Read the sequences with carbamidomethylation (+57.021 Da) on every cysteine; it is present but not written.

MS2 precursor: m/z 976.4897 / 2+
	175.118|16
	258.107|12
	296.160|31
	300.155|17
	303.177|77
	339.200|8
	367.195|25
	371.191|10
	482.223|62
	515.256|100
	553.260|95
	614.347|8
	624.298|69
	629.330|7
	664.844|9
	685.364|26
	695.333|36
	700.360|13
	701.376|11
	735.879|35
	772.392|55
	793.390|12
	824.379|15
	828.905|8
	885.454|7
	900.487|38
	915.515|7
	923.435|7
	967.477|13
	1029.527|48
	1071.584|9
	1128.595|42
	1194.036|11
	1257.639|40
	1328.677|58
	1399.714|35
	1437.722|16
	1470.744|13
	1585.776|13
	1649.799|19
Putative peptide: [-17.0265]-QALADAAAEVEKSGIPDGAR (confidence 99%)
Formula: C82H134N24O31 | Monoisotopic mass: 1950.9647 Da | Precursor error: +0.1 ppm | Explained intensity: 95% | Cleavages seen: 15 of 19 | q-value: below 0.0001 | From protein: Acyl-homoserine lactone acylase PvdQ (pvdQ, Q9I194) | Precursor neutral mass: 1950.965 Da
Peak identities: 175.12 -> y1+, 258.11 -> internal ADA, 296.16 -> b3+, 300.16 -> internal LAD, 303.18 -> y3+, 339.20 -> a4+, 367.20 -> b4+, 371.19 -> internal ALAD, 482.22 -> b5+, 515.26 -> y5+, 553.26 -> b6+, 624.30 -> b7+, 629.33 -> y12++, 664.84 -> y13++, 685.36 -> y7+, 695.33 -> b8+, 700.36 -> y14++, 735.88 -> y15++, 772.39 -> y8+, 793.39 -> y16++, 824.38 -> b9+, 828.91 -> y17++, 885.45 -> y18++, 900.49 -> y9+, 967.48 -> p-H2O++, 1029.53 -> y10+, 1128.60 -> y11+, 1257.64 -> y12+, 1328.68 -> y13+, 1399.71 -> y14+, 1437.72 -> b15+, 1470.74 -> y15+, 1585.78 -> y16+, 1649.80 -> b17+

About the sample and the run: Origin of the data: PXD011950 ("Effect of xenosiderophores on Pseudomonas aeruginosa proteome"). The sample under study is from Pseudomonas aeruginosa PAO1. The study asks how Pseudomonas aeruginosa changes its proteome when it senses siderophores made by other microbes (xenosiderophores). PAO1 was grown under iron starvation with or without different xenosiderophores, and cell lysates were analysed by shotgun proteomics in biological triplicates. Peptides were generated by digestion with trypsin. Tandem mass spectra were obtained on Q Exactive.